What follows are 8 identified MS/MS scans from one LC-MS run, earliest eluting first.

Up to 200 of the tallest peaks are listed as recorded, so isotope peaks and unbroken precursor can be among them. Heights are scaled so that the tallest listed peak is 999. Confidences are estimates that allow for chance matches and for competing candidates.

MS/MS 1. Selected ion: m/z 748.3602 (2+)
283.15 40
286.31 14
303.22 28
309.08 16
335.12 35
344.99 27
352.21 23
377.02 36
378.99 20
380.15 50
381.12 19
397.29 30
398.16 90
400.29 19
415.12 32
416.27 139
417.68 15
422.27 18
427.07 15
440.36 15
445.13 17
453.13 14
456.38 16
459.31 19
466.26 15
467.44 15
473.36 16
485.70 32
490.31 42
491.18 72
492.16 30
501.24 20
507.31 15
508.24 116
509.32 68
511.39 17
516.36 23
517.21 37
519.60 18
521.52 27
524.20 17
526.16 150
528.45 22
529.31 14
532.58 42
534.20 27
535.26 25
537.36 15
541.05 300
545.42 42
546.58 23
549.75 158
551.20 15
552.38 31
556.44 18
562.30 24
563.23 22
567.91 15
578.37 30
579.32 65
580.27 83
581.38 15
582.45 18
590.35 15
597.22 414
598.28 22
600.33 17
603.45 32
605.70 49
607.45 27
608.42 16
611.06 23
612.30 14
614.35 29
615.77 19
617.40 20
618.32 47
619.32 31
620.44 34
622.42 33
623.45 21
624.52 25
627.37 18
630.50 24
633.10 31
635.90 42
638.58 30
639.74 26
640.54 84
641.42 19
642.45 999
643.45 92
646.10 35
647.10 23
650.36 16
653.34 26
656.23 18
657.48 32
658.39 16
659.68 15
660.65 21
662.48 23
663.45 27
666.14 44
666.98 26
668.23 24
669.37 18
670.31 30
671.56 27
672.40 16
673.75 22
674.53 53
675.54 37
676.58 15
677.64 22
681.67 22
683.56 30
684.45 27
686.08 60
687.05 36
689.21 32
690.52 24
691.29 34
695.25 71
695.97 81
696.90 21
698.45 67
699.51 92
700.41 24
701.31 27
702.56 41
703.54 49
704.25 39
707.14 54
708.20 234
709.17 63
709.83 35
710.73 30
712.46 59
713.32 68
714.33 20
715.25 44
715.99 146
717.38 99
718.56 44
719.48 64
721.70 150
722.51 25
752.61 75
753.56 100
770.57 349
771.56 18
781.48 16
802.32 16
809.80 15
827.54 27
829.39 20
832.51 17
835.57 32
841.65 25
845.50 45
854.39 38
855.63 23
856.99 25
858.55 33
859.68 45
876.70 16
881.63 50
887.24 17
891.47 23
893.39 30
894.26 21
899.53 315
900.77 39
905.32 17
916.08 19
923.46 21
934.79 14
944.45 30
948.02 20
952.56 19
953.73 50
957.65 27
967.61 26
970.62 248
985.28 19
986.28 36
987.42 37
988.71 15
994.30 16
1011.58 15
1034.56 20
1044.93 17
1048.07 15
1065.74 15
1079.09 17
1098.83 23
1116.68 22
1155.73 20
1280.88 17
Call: [Gln->pyro-Glu]-QNGDQAEQPELKR, 0.99
Chemical formula: C61H98N20O24
Order not fixed by the main ion series: Q1-G3, K12-R13
Fragment ions: 283.15 (b3), 303.22 (y2), 380.15 (b4-H2O), 398.16 (b4), 416.27 (y3), 508.24 (b5-H2O), 526.16 (b5), 541.05 (y9-H2O(2+)), 545.42 (y4), 549.75 (y9(2+)), 580.27 (b6-NH3), 581.38 (b6-NH3 13C), 597.22 (b6), 598.28 (b6 13C), 642.45 (y5), 643.45 (y5 13C), 708.20 (b7-H2O), 709.17 (b7-H2O 13C), 753.56 (y6-NH3), 770.57 (y6), 771.56 (y6 13C), 854.39 (b8), 899.53 (y7), 970.62 (y8)

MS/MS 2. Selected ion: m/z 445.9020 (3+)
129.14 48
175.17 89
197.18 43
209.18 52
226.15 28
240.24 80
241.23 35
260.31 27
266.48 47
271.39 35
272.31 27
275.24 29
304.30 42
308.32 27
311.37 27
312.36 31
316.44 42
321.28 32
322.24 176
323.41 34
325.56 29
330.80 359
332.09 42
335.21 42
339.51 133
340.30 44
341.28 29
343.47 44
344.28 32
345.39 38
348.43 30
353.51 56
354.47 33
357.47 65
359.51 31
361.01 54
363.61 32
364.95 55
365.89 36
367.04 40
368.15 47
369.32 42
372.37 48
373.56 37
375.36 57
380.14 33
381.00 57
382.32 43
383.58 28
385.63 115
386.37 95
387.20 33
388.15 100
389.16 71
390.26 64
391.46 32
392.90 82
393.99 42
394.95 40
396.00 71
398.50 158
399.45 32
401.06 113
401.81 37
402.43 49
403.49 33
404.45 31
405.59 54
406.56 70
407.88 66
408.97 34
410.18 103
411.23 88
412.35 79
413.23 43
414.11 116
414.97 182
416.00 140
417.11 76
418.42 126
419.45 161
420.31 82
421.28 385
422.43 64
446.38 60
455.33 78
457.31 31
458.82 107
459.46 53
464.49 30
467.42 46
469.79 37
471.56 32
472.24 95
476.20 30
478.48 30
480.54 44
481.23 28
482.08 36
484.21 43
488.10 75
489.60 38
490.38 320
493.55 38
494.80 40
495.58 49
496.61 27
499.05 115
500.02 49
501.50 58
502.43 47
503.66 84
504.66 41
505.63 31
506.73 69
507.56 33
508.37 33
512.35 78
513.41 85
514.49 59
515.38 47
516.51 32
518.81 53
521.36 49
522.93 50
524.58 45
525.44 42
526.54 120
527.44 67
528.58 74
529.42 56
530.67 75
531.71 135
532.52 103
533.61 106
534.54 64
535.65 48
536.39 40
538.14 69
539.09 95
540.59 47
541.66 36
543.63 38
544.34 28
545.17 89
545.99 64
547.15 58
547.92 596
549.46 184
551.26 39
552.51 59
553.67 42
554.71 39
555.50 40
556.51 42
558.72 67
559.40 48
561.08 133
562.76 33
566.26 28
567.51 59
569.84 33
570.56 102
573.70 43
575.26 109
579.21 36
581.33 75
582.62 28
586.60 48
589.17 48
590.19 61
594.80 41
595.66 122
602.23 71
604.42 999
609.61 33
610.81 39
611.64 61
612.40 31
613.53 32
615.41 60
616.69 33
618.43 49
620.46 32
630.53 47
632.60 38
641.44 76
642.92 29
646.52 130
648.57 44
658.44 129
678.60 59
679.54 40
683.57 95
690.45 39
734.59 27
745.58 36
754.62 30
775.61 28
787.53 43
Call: KLDDGEEKVFR, 0.99
Chemical formula: C58H94N16O20
Order not fixed by the main ion series: G5-E6
Fragment ions: 175.17 (y1), 322.24 (y2), 330.80 (y5-H2O(2+)), 388.15 (b10(3+)), 421.28 (y3), 422.43 (y3 13C), 472.24 (b4), 490.38 (y8(2+)), 499.05 (b9-H2O(2+)), 547.92 (y9(2+)), 549.46 (y4), 604.42 (y10(2+)), 658.44 (b6)

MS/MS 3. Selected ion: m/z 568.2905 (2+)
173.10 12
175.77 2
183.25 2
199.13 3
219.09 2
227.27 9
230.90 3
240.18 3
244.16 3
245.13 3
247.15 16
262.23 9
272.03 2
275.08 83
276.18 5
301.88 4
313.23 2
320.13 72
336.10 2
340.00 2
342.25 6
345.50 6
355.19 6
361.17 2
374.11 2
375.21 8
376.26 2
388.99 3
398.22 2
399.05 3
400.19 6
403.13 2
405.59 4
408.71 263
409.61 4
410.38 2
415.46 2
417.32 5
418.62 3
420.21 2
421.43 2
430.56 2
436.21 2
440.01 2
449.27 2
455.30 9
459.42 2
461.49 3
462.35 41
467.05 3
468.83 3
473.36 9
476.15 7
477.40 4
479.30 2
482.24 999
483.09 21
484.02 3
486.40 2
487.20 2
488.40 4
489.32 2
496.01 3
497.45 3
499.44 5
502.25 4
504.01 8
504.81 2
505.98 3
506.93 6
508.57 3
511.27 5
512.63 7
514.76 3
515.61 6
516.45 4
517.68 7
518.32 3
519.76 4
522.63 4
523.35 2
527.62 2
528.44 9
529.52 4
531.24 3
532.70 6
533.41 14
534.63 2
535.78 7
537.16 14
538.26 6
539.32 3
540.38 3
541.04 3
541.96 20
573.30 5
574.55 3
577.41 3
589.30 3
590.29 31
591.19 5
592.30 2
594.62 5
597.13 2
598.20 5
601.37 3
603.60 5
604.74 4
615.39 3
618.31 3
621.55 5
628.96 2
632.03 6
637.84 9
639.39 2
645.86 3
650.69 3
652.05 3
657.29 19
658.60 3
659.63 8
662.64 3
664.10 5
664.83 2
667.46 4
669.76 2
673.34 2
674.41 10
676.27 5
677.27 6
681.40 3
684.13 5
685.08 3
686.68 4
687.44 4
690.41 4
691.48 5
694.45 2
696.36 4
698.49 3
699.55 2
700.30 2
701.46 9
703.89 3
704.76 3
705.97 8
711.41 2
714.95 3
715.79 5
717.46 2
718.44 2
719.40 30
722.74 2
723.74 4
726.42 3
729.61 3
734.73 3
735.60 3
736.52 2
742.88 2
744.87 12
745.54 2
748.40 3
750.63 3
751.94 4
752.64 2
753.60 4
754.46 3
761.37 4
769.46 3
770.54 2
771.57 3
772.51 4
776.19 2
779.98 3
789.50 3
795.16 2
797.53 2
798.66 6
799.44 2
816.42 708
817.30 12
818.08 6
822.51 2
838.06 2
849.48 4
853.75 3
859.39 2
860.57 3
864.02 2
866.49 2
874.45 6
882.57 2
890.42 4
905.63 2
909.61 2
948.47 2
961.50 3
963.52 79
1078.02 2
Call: TAFPEQSLSR, 0.99
Chemical formula: C49H78N14O17
Order not fixed by the main ion series: T1-A2, S7-R10
Fragment ions: 320.13 (b3), 408.71 (y7(2+)), 462.35 (y4), 482.24 (y8(2+)), 590.29 (y5), 591.19 (y5 13C), 719.40 (y6), 816.42 (y7), 817.30 (y7 13C), 963.52 (y8)

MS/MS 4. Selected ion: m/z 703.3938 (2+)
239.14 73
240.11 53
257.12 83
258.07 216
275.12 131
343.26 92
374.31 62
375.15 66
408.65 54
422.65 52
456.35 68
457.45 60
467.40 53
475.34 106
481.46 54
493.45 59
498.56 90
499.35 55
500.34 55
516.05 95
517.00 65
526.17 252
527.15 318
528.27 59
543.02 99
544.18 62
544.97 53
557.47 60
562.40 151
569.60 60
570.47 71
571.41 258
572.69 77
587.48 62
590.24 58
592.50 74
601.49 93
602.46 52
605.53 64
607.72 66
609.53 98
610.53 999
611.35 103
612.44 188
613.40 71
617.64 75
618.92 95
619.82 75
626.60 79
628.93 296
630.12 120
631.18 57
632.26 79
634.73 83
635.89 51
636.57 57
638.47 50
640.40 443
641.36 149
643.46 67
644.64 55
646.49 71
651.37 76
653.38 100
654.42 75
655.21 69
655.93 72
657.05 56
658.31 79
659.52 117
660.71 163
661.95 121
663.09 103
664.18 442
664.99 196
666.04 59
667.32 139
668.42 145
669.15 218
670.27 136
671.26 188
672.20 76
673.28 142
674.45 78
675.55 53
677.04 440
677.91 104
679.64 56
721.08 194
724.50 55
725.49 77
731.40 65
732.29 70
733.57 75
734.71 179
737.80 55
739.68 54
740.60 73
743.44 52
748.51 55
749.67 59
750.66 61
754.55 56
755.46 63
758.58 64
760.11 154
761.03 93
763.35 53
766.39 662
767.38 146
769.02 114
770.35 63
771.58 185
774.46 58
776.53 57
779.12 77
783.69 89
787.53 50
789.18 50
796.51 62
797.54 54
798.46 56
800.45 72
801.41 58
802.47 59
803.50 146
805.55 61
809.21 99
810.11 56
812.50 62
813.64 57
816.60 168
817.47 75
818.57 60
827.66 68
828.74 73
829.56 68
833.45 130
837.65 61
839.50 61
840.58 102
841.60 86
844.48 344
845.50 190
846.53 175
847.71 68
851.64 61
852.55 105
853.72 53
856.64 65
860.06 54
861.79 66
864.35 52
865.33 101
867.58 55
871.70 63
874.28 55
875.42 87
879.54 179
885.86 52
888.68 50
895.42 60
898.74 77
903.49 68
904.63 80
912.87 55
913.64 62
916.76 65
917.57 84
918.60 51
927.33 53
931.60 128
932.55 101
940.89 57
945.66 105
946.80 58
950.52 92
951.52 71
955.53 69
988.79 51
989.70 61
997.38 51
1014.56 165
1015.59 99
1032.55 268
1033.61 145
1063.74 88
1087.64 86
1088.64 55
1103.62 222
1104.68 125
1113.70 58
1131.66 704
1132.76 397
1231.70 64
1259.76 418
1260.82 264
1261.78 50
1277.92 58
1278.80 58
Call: ADRLAIGFSTVQK, 0.99
Chemical formula: C62H104N18O19
Order not fixed by the main ion series: A1-D2, G7-F8
Fragment ions: 275.12 (y2), 343.26 (b3), 374.31 (y3), 456.35 (b4), 475.34 (y4), 527.15 (b5), 528.27 (b5 13C), 562.40 (y5), 610.53 (y11(2+)), 612.44 (a6), 640.40 (b6), 641.36 (b6 13C), 766.39 (y7), 767.38 (y7 13C), 844.48 (b8), 845.50 (b8 13C), 879.54 (y8), 931.60 (b9), 950.52 (y9), 951.52 (y9 13C), 1014.56 (b10-H2O), 1015.59 (b10-H2O 13C), 1032.55 (b10), 1033.61 (b10 13C), 1063.74 (y10), 1131.66 (b11), 1132.76 (b11 13C), 1259.76 (b12), 1260.82 (b12 13C)

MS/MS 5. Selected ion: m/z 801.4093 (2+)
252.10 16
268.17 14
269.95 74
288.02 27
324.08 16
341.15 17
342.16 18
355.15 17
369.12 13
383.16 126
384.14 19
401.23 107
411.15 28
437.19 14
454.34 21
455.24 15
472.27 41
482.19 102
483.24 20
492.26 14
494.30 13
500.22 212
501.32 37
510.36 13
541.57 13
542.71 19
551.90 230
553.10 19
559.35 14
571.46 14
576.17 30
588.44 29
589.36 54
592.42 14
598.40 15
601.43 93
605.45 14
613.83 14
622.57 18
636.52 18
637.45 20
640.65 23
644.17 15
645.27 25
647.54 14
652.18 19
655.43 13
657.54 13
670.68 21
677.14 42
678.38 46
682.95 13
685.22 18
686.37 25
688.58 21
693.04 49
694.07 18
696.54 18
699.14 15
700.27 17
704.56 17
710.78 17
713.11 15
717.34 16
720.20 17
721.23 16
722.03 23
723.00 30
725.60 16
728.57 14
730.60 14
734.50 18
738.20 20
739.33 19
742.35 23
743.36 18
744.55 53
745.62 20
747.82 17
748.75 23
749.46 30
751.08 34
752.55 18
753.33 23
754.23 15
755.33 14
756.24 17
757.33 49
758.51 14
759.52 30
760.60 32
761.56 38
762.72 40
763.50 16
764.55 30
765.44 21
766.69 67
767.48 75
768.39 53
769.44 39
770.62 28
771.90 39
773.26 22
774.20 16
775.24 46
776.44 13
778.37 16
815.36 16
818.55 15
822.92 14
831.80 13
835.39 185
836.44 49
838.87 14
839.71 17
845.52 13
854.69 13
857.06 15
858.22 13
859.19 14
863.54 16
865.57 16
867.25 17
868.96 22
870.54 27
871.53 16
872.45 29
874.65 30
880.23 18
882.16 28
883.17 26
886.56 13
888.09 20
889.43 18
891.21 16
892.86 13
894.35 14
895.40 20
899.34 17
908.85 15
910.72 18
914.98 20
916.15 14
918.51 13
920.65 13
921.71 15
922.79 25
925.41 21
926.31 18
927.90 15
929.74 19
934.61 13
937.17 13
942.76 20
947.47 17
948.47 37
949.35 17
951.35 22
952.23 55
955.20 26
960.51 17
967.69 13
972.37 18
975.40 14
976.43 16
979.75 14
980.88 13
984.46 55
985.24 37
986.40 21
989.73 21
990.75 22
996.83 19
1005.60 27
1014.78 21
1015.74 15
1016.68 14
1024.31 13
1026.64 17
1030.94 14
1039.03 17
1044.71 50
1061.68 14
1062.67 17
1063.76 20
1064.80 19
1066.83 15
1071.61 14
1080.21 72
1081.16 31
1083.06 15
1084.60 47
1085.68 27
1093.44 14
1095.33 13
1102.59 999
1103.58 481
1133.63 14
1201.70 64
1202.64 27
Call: DATLVPGLGTTSGEQR, 0.99
Chemical formula: C66H112N20O26
Source protein: non-specific serine/threonine protein kinase (Lmtk3, A0A3B2WCD2)
Residues: 1122-1137
Order not fixed by the main ion series: D1-L4, G9-R16
Fragment ions: 383.16 (b4-H2O), 384.14 (b4-H2O 13C), 401.23 (b4), 482.19 (b5-H2O), 483.24 (b5-H2O 13C), 500.22 (b5), 501.32 (b5 13C), 551.90 (y11(2+)), 601.43 (y12(2+)), 749.46 (b8-H2O), 767.48 (b8), 835.39 (y8), 836.44 (y8 13C), 948.47 (y9), 949.35 (y9 13C), 1005.60 (y10), 1084.60 (y11-H2O), 1085.68 (y11-H2O 13C), 1102.59 (y11), 1103.58 (y11 13C), 1201.70 (y12), 1202.64 (y12 13C)

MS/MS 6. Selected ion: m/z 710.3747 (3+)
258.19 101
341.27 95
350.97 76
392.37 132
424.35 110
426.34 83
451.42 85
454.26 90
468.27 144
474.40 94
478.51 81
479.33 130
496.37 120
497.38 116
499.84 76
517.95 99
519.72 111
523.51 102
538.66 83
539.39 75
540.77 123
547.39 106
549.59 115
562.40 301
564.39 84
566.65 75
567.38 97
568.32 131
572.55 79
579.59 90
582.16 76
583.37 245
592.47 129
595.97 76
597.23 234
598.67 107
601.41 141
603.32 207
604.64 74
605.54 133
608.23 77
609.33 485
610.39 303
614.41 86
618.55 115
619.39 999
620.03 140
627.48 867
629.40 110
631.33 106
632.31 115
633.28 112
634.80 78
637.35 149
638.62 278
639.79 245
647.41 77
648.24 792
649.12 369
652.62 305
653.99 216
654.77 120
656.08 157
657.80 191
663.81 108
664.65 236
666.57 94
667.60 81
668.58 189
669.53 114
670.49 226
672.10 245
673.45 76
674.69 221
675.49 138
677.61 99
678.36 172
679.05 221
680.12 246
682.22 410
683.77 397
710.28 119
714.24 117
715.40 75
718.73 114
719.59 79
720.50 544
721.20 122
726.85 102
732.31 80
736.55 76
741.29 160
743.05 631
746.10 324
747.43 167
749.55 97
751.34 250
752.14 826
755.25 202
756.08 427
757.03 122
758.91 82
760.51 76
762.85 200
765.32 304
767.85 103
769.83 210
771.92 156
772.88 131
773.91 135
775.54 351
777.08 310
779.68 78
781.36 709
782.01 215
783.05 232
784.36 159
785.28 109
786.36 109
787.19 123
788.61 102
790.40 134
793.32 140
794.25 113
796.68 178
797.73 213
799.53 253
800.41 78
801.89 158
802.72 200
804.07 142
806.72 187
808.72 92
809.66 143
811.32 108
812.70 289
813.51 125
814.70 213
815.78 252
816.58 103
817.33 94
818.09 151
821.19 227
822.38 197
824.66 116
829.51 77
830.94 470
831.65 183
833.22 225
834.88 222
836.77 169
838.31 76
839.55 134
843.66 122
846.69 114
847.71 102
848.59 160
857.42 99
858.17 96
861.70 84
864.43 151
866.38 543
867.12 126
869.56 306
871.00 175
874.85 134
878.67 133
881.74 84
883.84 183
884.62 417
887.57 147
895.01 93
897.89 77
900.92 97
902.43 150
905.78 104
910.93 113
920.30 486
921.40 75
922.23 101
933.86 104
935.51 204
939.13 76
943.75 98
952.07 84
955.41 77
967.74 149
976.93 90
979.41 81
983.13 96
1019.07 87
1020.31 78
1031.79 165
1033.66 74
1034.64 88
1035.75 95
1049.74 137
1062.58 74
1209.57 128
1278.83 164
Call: QLNSALPQDIESLTGGLTGSK, 0.99
Chemical formula: C90H153N25O34
Order not fixed by the main ion series: Q1-N3, S4-A5, P7-D9, I10-E11, S12-L13, G16-L17, G19-K21
Fragment ions: 392.37 (y4), 496.37 (b5-H2O), 562.40 (y6), 582.16 (y12(2+)), 601.41 (y7-H2O), 605.54 (b11(2+)), 619.39 (y7), 627.48 (b6), 720.50 (y8), 752.14 (y15(2+)), 756.08 (b14(2+)), 775.54 (b15-H2O(2+)), 808.72 (y16(2+)), 869.56 (b17(2+)), 887.57 (y18(2+)), 920.30 (b18(2+)), 1062.58 (b10-H2O)

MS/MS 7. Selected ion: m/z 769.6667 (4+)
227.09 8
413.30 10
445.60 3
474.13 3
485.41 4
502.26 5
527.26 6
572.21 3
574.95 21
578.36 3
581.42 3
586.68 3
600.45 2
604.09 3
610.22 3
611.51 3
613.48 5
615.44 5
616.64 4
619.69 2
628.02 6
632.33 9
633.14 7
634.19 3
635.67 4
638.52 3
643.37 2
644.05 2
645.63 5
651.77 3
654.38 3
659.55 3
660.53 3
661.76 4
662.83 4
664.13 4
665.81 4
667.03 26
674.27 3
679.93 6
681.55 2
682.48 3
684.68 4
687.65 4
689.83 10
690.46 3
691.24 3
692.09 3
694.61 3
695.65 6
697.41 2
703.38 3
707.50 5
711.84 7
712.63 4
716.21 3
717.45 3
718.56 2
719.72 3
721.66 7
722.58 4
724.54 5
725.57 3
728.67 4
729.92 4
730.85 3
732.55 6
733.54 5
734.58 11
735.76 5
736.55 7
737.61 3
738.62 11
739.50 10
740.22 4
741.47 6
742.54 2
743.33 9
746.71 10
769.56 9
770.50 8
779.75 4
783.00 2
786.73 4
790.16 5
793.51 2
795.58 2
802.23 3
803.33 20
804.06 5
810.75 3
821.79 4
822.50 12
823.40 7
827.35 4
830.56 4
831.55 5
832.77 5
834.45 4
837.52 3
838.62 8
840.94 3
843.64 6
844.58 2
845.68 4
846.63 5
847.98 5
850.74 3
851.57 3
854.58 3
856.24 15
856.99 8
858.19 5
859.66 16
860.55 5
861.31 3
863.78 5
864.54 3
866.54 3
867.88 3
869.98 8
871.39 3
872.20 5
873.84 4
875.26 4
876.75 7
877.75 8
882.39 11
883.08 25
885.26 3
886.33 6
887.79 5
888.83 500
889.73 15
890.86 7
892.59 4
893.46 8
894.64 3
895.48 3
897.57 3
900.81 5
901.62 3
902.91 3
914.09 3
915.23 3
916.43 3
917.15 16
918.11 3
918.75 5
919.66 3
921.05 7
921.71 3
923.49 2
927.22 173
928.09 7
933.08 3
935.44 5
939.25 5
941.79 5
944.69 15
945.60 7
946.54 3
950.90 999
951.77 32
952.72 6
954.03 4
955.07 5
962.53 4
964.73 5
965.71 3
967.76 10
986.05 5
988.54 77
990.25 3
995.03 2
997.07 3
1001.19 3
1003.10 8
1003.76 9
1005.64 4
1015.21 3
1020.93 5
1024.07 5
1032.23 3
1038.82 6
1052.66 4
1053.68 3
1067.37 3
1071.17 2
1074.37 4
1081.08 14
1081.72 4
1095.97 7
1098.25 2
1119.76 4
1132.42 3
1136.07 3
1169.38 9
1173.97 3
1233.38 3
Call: LLADPTGAFGKATDLLLDDSLVSLFGNRR, 0.90
Chemical formula: C137H223N37O43
Source protein: Peroxiredoxin-5, mitochondrial (Prdx5, P99029)
Residues: 145-173
Order not fixed by the main ion series: P5-D19, S20-R29
Fragment ions: 574.95 (y10(2+)), 888.83 (y25(3+)), 927.22 (y26(3+)), 950.90 (y27(3+)), 988.54 (y28(3+))

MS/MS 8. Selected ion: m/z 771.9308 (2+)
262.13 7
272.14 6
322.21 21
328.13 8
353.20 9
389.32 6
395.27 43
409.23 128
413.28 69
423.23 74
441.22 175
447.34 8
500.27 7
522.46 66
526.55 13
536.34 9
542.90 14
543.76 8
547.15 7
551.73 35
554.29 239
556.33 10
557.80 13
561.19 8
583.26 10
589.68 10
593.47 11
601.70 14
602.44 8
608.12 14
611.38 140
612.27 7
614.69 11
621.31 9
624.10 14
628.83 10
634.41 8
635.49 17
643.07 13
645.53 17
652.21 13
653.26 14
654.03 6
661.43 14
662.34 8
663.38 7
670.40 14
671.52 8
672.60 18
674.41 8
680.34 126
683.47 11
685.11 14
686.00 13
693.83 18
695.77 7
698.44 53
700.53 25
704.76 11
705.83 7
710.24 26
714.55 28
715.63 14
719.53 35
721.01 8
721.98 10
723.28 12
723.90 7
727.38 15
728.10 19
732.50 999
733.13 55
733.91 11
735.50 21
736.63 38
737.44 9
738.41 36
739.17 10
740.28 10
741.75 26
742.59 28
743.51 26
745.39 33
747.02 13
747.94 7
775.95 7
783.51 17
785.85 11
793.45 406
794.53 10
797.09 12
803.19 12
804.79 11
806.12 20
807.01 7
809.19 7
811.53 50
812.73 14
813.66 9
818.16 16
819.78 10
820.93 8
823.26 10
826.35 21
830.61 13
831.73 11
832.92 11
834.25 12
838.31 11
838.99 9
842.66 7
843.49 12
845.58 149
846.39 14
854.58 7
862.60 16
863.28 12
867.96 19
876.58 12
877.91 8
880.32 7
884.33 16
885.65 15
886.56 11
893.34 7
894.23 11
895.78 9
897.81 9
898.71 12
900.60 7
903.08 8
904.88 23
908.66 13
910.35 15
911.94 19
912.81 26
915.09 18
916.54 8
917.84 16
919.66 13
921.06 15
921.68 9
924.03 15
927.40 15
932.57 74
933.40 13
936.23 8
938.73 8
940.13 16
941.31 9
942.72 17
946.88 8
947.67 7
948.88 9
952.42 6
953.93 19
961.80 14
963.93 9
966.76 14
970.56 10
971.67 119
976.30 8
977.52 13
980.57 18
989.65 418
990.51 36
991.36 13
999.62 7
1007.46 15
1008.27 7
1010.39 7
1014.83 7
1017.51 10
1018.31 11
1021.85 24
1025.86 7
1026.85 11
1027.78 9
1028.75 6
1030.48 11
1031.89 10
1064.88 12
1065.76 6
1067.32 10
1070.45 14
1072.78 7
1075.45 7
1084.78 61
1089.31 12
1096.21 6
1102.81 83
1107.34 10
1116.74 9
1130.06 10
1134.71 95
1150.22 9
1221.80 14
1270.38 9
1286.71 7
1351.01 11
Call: [Gln->pyro-Glu]-QESILGSIPLLSFR, 0.99
Chemical formula: C71H115N17O21
Source protein: Pleckstrin homology domain-containing family A member 6 (Plekha6, Q7TQG1)
Residues: 97-110
Order not fixed by the main ion series: Q1-I4, P9-L10, F13-R14
Fragment ions: 322.21 (y2), 409.23 (y3), 413.28 (a4), 423.23 (b4-H2O), 441.22 (b4), 522.46 (y4), 554.29 (b5), 611.38 (b6), 612.27 (b6 13C), 680.34 (b7-H2O), 698.44 (b7), 714.55 (y6-H2O), 715.63 (y6-H2O 13C), 732.50 (y6), 793.45 (b8-H2O), 794.53 (b8-H2O 13C), 811.53 (b8), 845.58 (y7), 846.39 (y7 13C), 932.57 (y8), 933.40 (y8 13C), 971.67 (y9-H2O), 989.65 (y9), 990.51 (y9 13C), 1084.78 (y10-H2O), 1102.81 (y10), 1134.71 (b11)

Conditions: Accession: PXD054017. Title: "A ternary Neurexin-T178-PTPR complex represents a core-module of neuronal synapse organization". The study's record names Mus musculus and Rattus norvegicus. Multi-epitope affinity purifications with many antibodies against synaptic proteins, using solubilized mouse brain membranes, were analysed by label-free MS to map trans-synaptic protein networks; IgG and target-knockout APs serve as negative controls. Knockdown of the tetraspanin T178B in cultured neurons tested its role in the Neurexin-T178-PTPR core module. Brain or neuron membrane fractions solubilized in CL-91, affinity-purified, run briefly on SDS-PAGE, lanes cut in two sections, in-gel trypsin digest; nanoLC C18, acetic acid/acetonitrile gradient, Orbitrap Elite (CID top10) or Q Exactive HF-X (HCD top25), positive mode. The enzyme used for digestion was trypsin. Fragments were measured at unit resolution, so match them within 0.5 m/z.